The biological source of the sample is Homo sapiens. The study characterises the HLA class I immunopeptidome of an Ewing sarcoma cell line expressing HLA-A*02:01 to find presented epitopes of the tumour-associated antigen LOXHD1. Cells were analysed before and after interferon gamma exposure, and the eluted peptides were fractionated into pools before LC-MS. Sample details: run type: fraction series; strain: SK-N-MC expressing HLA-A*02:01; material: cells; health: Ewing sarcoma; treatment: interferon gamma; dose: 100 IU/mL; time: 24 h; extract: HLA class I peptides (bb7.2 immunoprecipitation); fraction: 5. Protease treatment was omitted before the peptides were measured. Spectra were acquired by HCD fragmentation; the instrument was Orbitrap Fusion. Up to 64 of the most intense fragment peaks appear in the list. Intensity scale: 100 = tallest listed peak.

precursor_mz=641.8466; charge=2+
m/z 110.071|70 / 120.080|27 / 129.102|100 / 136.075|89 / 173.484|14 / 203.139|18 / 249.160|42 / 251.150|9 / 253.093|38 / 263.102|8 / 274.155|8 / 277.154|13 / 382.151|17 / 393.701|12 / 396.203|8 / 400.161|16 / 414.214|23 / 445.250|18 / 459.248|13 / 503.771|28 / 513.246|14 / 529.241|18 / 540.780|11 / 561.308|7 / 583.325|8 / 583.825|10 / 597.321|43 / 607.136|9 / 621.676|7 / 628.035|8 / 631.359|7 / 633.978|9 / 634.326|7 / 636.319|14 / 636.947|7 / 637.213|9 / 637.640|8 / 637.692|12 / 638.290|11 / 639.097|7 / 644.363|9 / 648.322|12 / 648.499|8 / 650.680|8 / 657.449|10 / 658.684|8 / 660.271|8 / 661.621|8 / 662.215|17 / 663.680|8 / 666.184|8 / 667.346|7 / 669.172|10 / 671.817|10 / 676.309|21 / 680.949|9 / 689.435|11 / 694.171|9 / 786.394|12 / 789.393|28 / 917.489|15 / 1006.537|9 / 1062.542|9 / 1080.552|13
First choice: YLHDFLKYLA
Posterior probability: 0.99
Formula: C64H91N13O15
Monoisotopic mass: 1281.6758 Da
Mass error: +2.2 ppm
Share of listed intensity explained: 55%
Residues whose order the peaks leave open: Y1-L2
Interpreted peaks:
m/z 203.139: y2
m/z 1006.537: y8
m/z 503.771: y8^2
m/z 277.154: b2
m/z 414.214: b3
m/z 529.241: b4
m/z 676.309: b5
m/z 789.393: b6
m/z 917.489: b7
m/z 459.248: b7^2
m/z 1080.552: b8
m/z 540.780: b8^2
m/z 597.321: b9^2
m/z 396.203: b3-H2O
m/z 1062.542: b8-H2O
m/z 249.160: a2
m/z 251.150: internal LH
m/z 253.093: internal HD
m/z 263.102: internal DF
m/z 400.161: internal HDF
m/z 513.246: internal LHDF
m/z 110.071: imm. H
m/z 120.080: imm. F
m/z 136.075: imm. Y